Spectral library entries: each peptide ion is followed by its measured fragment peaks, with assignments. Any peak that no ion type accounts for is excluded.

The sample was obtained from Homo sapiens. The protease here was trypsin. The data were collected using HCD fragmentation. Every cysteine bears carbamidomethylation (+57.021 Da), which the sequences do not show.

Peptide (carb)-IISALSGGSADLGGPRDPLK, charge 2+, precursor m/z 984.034
{157.097, 22} = b1
{270.181, 35} = b2
{339.202, 63} = b3-H2O
{357.249, 62} = y3
{410.239, 97} = b4-H2O
{428.250, 46} = b4
{541.335, 22} = b5
{713.869, 12} = y15++
{782.446, 12} = y7
{839.470, 13} = y8
{849.453, 24} = y18++
{905.986, 36} = y19++
{952.556, 45} = y9
{975.521, 40} = p-NH3++
{1067.584, 24} = y10
{1138.610, 11} = y11
{1282.671, 25} = y13
{1339.691, 72} = b15
{1426.742, 100} = y15
{1539.828, 35} = y16
{1610.819, 52} = b17
{1697.899, 13} = y18
Match confidence: firm, 99%

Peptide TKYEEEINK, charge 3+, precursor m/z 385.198
{102.056, 40} = E immonium
{129.103, 100} = y1-H2O
{130.087, 17} = y1-NH3
{136.076, 49} = Y immonium
{147.114, 24} = y1
{212.141, 8} = b2-H2O
{228.135, 5} = internal IN
{230.151, 11} = b2
{241.083, 5} = internal EE-H2O
{244.130, 16} = y2-NH3
{259.094, 5} = internal EE
{261.157, 50} = y2
{265.120, 12} = internal YE-CO
{293.115, 11} = internal YE
{374.242, 23} = y3
{375.205, 6} = b3-H2O
{393.215, 9} = b3
{422.157, 5} = internal YEE
{485.274, 12} = y4-H2O
{503.285, 16} = y4
{504.249, 8} = b4-H2O
{517.764, 7} = y8-H2O++
{522.259, 8} = b4
{526.769, 7} = y8++
{614.315, 6} = y5-H2O
{632.328, 8} = y5
{651.303, 5} = b5
{761.373, 5} = y6
Match confidence: firm, 99%

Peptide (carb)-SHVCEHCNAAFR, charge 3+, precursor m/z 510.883
{110.072, 75} = H immonium
{133.043, 17} = C(cam) immonium
{175.119, 27} = y1
{250.093, 19} = b2-H2O
{268.104, 29} = b2
{393.223, 20} = y3
{397.158, 13} = b6++
{438.201, 25} = y7++
{464.262, 27} = y4
{467.536, 72} = y11+++
{504.875, 11} = p-H2O+++
{505.207, 50} = p-NH3+++
{578.305, 48} = y5
{582.737, 61} = y9++
{632.271, 100} = y10++
{738.335, 67} = y6
{875.396, 12} = y7
Match confidence: firm, 99%